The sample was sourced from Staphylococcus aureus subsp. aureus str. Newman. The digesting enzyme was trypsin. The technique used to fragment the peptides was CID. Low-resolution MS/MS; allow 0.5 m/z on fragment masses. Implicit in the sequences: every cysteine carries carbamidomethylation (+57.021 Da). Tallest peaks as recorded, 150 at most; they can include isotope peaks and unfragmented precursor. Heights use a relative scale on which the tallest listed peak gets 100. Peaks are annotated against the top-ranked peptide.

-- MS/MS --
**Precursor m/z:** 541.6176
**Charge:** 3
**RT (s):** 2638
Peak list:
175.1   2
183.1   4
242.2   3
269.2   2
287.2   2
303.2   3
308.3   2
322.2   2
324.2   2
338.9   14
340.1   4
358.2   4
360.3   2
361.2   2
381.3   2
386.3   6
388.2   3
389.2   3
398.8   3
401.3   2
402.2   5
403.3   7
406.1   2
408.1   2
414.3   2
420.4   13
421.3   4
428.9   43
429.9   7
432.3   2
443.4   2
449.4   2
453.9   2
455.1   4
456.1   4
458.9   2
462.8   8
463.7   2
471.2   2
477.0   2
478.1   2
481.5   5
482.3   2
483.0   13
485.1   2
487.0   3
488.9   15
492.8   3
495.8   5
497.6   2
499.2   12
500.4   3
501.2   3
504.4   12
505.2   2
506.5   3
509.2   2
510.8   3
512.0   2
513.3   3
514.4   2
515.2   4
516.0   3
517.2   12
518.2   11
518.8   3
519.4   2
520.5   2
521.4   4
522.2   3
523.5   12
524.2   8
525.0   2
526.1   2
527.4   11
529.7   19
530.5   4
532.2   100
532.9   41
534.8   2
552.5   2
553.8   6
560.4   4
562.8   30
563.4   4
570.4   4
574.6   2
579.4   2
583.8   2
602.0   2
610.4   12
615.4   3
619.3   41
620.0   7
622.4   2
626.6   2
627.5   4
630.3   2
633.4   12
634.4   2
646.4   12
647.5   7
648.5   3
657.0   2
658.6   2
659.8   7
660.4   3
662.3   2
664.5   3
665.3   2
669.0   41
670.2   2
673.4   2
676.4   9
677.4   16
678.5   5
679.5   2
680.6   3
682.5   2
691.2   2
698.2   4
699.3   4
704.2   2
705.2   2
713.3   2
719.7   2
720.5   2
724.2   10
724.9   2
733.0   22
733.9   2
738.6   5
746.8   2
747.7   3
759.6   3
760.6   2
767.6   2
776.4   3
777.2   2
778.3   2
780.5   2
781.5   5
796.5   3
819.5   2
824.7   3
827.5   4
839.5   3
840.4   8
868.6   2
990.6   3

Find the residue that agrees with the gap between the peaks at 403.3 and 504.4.
The difference is 101.1, which corresponds to threonine (T), residue mass 101.0.

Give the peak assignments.
y1 at 175.1, y3 at 403.3, y7++ at 462.8, b5 at 499.2, y4 at 504.4, y4 M+1 at 505.2, y8++ at 527.4, y9++ at 562.8, b6 at 570.4, y10++ at 619.3, y5 at 633.4, y5 M+1 at 634.4, y11++ at 669.0, y12++ at 733.0, y6 at 796.5, b8 at 827.5, b9 at 990.6

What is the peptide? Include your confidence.
ASQVLAEKYETIDR
Probability correct: 99%
Not ruled out: -

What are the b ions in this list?
b5, b6, b8 and b9.

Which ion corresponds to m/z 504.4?
m/z 504.4 is identified as y4, representing the last 4 residues (TIDR), charge 1+.

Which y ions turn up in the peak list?
y1, y3, y4, y5, y6, y7, y8, y9, y10, y11 and y12.

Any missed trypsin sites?
Total missed: 1 (after K8).